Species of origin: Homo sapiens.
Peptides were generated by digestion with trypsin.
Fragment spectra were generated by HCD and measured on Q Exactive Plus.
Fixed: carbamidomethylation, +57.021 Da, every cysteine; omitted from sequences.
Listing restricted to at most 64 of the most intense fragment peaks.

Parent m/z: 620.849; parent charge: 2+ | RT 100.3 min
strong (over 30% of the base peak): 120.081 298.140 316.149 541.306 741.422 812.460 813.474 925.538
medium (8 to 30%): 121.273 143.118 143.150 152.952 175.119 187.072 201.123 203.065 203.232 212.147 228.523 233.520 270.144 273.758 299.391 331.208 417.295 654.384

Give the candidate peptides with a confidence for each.
DSLLASLLD(-18.01)GVR (90%)

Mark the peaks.
y8 812.460
y7 741.422
b3-H2O 298.140
b8 813.474
y9 925.538
y5 541.306
b3 316.149
y6 654.384
y1 175.119
b2 203.065
y3 331.208
internal SL 201.123